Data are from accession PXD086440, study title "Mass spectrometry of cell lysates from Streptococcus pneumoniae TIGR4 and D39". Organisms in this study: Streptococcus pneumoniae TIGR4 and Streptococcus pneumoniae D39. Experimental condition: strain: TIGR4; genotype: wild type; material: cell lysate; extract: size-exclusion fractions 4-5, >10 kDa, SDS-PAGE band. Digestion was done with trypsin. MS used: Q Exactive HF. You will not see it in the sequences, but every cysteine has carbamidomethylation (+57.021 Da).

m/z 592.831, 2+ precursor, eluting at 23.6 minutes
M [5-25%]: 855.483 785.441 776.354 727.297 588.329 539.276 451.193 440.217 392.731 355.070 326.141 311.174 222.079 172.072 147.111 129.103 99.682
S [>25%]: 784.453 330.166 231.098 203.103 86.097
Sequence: TEVAPVNEVVK - 0.99
Modifications: none; Chemical formula: C52H89N13O18; Monoisotopic mass: 1183.6449 Da; Bond coverage: 5 of 10; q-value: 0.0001; Taxon: Streptococcus pneumoniae; Measured neutral mass: 1183.647 Da; Order taken from the database: T1-E2, P5-V6, N7-V10
Peak assignments: y1-H2O (129.103), y1 (147.111), a2 (203.103), b2 (231.098), b3 (330.166), y7 2+ (392.731), y5 (588.329), y7 (784.453), y8 (855.483)